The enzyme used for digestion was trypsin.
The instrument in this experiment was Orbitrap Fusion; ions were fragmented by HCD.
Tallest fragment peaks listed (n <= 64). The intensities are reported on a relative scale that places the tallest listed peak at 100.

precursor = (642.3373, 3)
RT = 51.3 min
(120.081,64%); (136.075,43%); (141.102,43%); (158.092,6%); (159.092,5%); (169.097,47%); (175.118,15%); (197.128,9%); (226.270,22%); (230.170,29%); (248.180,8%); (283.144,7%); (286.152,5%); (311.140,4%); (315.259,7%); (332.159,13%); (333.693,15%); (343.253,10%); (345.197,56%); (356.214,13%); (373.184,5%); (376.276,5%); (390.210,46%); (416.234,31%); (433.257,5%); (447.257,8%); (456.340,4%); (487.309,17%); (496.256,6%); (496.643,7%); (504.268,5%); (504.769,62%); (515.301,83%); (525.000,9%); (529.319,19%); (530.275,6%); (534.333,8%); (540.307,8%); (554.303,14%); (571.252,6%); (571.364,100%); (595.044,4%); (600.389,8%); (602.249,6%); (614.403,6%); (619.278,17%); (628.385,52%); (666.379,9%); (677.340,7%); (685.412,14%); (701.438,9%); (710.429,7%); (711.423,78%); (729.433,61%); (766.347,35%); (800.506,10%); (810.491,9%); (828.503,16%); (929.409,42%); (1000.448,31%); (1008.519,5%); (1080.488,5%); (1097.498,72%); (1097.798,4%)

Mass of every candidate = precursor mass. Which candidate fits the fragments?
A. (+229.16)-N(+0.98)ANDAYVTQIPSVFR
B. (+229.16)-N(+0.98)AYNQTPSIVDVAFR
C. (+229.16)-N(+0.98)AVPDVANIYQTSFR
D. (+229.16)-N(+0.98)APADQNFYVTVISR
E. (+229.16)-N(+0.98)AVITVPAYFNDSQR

E = (+229.16)-N(+0.98)AVITVPAYFNDSQR.

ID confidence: 99%
Identified fragments: 120.081 F immonium, 136.075 Y immonium, 141.102 PA-CO internal, 158.092 y(1)-NH3, 169.097 PA internal, 175.118 y(1), 197.128 VP internal, 230.170 tag ion, 283.144 YF-CO internal, 286.152 y(2)-NH3, 311.140 YF internal, 332.159 PAY internal, 345.197 b(1), 373.184 y(3)-NH3, 390.210 y(3), 416.234 b(2), 487.309 a(3), 515.301 b(3), 600.389 a(4), 602.249 y(5)-NH3, 619.278 y(5), 628.385 b(4), 701.438 a(5), 711.423 b(5)-H2O, 729.433 b(5), 766.347 y(6), 800.506 a(6), 810.491 b(6)-H2O, 828.503 b(6), 929.409 y(7), 1000.448 y(8), 1097.498 y(9)